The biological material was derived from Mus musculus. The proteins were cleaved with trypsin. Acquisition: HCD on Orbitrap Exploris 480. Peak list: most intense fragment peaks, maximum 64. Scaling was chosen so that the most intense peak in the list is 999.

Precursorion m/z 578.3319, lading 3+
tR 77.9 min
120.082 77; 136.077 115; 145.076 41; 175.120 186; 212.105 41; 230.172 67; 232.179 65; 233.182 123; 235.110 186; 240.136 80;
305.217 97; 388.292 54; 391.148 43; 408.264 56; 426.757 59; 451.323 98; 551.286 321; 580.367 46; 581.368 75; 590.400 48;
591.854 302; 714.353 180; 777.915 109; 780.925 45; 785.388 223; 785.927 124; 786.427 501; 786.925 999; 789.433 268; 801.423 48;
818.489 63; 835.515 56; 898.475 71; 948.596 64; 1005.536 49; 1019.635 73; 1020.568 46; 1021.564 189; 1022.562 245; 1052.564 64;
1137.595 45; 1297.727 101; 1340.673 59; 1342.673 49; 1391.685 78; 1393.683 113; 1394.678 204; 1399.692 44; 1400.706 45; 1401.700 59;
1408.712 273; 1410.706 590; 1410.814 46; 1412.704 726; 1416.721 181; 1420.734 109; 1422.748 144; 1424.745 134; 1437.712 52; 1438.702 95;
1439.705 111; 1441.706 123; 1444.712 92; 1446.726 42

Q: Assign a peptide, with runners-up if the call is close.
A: (tmtpro)-MDYALNNK(tmtpro)R, probability 99%

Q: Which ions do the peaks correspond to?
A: Y immonium 136.077, y1 175.120, cleaved tag 305.217, a1 408.264, b2 551.286, y2-NH3 590.400, y7 2+ 591.854, b3 714.353, b4 785.388, y4-NH3 818.489, y4 835.515, b5 898.475, y5 948.596, y6 1019.635, y8 1297.727

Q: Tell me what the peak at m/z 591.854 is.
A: Peak at m/z 591.854, assigned y7 2+: the last 7 residues (YALNNKR), charge 2+.